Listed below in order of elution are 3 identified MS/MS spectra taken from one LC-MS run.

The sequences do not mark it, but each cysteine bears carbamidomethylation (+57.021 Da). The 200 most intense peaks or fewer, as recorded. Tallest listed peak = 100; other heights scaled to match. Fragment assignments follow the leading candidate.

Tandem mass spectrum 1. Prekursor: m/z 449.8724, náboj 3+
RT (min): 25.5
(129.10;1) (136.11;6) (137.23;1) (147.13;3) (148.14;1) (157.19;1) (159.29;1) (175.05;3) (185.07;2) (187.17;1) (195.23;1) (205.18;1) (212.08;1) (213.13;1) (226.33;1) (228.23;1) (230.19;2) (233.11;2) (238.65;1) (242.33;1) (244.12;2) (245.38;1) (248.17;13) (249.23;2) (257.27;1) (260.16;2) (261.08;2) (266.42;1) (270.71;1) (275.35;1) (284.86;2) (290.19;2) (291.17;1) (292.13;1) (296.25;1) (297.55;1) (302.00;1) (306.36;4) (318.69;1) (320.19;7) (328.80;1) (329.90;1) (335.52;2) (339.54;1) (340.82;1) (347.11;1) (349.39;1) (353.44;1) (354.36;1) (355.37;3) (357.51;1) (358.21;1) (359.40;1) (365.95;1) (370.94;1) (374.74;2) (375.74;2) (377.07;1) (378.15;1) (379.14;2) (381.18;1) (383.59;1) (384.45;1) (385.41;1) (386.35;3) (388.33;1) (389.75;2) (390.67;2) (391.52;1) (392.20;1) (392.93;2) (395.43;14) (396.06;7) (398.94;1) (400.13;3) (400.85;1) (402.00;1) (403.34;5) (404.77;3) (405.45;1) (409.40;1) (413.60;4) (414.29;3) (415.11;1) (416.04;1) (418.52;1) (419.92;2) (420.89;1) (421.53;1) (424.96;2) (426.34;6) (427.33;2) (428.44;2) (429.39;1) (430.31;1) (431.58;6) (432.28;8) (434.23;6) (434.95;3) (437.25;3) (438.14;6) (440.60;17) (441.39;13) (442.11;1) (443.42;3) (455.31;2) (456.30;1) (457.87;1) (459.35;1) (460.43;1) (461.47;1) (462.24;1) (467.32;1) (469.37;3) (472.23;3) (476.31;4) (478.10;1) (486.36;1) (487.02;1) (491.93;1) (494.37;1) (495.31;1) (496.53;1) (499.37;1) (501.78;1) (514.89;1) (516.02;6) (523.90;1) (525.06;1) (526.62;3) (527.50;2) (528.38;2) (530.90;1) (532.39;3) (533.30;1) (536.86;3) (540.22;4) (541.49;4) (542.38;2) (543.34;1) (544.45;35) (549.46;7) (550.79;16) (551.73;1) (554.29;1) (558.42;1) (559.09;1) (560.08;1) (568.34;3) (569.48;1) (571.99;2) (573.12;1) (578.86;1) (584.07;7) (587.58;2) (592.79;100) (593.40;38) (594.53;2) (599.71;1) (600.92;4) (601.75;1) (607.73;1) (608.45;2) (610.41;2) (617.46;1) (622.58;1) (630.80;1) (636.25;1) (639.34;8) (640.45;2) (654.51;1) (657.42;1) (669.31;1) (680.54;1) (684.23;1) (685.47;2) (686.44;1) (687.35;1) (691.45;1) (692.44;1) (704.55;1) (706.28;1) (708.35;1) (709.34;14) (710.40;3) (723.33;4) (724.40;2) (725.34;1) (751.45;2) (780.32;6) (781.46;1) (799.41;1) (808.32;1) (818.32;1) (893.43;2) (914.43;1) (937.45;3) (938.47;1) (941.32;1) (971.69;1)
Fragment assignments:
- 147.13: y1+
- 248.17: y2+
- 434.23: y4+
- 709.34: y6+
- 780.32: y7+
- 544.45: y10++
- 592.79: y11++
- 395.43: y11+++
- 261.08: b2+
- 455.31: b4+
- 568.34: b5+
- 639.34: b6+
- 320.19: b6++
- 550.79: b10++
- 230.19: y2-H2O+
- 437.25: b4-H2O+
- 290.19: a3+
- 456.30: b4+ iso1
- 569.48: b5+ iso1
- 640.45: b6+ iso1
- 710.40: y6+ iso1
- 781.46: y7+ iso1
Top hit: YPGHIACDGETK (almost certain)
Elemental formula: C57H86N16O20S
Theoretical neutral mass: 1346.5925 Da
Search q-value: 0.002
Protein match: Free methionine-R-sulfoxide reductase (YKL069W, P36088)
Location: 119-130

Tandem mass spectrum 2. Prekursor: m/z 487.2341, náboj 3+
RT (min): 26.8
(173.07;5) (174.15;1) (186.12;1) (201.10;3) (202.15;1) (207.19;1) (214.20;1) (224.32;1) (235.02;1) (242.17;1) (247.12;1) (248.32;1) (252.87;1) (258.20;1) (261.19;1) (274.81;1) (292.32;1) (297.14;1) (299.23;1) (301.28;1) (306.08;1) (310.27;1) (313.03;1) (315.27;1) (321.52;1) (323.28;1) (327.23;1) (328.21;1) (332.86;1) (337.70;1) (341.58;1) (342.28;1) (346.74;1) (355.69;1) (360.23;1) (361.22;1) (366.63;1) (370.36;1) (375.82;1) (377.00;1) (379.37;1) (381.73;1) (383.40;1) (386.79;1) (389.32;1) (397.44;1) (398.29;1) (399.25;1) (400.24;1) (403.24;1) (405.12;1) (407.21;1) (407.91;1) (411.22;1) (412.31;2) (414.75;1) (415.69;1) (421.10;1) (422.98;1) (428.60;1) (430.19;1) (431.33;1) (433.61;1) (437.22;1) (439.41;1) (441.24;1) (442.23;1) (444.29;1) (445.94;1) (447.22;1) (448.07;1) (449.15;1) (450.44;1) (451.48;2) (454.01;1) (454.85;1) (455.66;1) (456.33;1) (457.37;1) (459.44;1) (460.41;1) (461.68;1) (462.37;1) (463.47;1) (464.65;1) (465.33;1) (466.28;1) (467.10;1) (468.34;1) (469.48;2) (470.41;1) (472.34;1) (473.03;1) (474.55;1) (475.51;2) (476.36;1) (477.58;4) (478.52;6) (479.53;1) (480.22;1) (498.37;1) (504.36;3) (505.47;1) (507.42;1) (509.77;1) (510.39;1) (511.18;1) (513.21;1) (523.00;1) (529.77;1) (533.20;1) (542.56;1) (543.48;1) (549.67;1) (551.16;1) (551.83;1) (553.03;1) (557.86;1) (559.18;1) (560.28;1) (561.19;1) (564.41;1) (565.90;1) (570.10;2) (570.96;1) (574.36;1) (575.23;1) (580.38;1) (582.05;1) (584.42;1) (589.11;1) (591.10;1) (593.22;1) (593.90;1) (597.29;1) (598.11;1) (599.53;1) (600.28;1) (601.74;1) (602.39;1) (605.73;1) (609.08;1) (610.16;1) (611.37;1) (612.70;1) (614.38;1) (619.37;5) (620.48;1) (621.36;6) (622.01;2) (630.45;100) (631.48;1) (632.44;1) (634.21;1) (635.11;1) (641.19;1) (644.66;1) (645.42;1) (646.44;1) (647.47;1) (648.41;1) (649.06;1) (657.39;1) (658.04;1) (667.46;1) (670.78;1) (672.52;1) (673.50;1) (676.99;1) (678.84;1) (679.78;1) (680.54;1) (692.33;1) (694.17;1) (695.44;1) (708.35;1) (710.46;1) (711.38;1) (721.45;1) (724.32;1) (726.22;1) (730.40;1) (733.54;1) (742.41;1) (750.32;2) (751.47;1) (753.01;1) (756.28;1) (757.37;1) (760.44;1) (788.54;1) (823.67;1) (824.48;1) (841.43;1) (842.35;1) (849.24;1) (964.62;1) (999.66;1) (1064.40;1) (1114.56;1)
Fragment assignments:
- 504.36: y5+
- 619.37: y6+
- 750.32: y7+
- 630.45: y12++
- 201.10: b2+
- 621.36: y12-H2O++
- 412.31: b8-H2O++
- 173.07: a2+
- 505.47: y5+ iso1
- 620.48: y6+ iso1
- 751.47: y7+ iso1
Top hit: TVGTHDVMDGSVNK (highly likely)
Elemental formula: C59H98N18O23S
Theoretical neutral mass: 1458.6773 Da
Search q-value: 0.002
Protein match: ATP-dependent RNA helicase HCA4 (HCA4, P20448)
Location: 245-258

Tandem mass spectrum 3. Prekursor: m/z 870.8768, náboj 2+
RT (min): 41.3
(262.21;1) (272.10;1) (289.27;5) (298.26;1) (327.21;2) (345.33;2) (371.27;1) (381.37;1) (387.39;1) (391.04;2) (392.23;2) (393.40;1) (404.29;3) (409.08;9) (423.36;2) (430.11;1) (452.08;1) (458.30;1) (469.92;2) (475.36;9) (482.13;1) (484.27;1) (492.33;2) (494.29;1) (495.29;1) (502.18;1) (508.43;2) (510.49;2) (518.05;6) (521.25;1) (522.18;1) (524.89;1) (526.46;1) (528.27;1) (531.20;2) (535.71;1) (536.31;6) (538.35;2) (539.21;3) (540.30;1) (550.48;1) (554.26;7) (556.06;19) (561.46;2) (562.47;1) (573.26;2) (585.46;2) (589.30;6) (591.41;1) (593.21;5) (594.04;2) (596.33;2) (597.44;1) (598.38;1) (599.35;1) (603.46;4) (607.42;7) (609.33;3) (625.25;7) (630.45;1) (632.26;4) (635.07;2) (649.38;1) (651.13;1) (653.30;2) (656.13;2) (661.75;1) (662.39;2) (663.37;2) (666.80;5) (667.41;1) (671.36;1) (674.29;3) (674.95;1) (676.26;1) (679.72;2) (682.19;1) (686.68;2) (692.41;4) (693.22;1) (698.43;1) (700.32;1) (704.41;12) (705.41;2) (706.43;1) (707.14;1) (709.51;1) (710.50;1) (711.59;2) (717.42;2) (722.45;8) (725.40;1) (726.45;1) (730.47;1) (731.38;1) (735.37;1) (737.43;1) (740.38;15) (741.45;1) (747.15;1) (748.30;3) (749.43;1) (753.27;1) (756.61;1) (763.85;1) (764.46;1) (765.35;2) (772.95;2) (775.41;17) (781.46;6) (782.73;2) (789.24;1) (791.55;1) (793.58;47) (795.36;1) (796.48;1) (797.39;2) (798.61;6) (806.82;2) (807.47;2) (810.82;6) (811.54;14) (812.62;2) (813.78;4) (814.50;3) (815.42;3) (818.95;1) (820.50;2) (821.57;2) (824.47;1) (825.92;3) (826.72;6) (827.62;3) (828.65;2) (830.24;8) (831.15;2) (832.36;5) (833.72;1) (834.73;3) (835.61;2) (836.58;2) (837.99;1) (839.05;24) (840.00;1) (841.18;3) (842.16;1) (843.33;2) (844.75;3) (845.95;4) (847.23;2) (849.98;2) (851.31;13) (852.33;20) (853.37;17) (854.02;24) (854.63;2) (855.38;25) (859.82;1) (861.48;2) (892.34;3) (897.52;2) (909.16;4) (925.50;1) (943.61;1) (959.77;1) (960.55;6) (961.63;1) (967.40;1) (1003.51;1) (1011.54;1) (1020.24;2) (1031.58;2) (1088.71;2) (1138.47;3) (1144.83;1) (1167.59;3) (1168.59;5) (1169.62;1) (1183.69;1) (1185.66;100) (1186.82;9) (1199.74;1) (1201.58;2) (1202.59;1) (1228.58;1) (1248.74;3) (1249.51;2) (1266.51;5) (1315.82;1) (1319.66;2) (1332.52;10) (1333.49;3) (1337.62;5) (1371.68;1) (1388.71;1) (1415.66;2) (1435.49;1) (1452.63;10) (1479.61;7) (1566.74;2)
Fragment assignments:
- 289.27: y2+
- 404.29: y3+
- 475.36: y4+
- 603.46: y5+
- 704.41: y6+
- 832.36: y7+
- 960.55: y8+
- 1031.58: y9+
- 1185.66: y11+
- 1332.52: y12+
- 1479.61: y13+
- 740.38: y13++
- 409.08: b3+
- 556.06: b4+
- 781.46: b7+
- 1138.47: b10+
- 1266.51: b11+
- 1337.62: b12+
- 1452.63: b13+
- 1566.74: b14+
- 1167.59: y11-H2O+
- 1168.59: y11-NH3+
- 392.23: b3-NH3+
- 539.21: b4-NH3+
- 692.41: b6-H2O+
- 892.34: b8-NH3+
- 625.25: a5+
- 540.30: b4-NH3+ iso1
- 693.22: b6-H2O+ iso1
- 705.41: y6+ iso1
- 961.63: y8+ iso1
- 1169.62: y11-NH3+ iso1
- 1186.82: y11+ iso1
- 1333.49: y12+ iso1
Top hit: NM[+15.9949]FM[+15.9949]PGAQQTQADNR (almost certain)
Elemental formula: C69H109N23O26S2
Theoretical neutral mass: 1739.7356 Da
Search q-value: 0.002
Protein match: SRP-independent targeting protein 2 (ENV10, Q99382)
Location: 135-149

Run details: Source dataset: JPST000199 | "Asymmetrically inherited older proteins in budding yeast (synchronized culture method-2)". The sample originates from Saccharomyces cerevisiae. The study seeks yeast proteins whose older copies are preferentially retained by mother cells at division, which may contribute to replicative aging. Virgin G1 cells were grown through one synchronized cycle while newly synthesized proteins were labelled with stable-isotope amino acids; mother and daughter cells were then separated and their proteomes analysed in three datasets, each fractionated. The sample was digested using trypsin. The mass spectrometer used for acquisition was LTQ Orbitrap. Fragments were measured at unit resolution, so match them within 0.5 m/z.